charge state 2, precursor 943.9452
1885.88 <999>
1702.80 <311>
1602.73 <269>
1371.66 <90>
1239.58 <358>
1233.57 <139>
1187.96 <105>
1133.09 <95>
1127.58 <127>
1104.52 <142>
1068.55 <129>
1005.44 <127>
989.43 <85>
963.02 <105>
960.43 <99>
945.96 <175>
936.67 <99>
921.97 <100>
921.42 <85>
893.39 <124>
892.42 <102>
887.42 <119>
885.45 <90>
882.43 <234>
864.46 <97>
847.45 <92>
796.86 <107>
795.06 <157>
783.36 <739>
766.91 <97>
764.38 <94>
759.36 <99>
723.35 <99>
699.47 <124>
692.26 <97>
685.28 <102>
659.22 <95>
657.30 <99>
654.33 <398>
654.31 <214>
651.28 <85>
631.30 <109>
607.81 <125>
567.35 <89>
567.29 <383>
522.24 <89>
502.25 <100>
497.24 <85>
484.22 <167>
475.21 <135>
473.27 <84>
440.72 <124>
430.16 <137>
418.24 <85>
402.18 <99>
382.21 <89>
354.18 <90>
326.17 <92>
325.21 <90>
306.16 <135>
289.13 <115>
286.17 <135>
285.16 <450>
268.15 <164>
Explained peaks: 567.29 is y4, 654.33 is y5 +S, 783.36 is y6 +E, 882.43 is y7 +V, 1239.58 is y10 +DEL, 1602.73 is y13 +SFE, 285.16 is b3 +NAV, 1005.44 is b9, 1104.52 is b10 +V, 1233.57 is b11 +E, 354.18 is b4-H2O
Best match: NAVSFEDELVESWFKS, 90%
PTMs: none | Calculated monoisotopic mass: 1885.8734 Da | Precursor mass error: +1.3 ppm | Backbone bonds with an ion: 6 of 15 | Protein match: Selenocysteine lyase/Cysteine desulfurase (SAMN05444388_11558, A0A1M5V0B9) | Neutral mass: 1885.876 Da

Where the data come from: The sample is from Flavobacterium johnsoniae. Sample details: medium: CYE medium. Proteins were digested with trypsin. Instrument used: timsTOF Pro.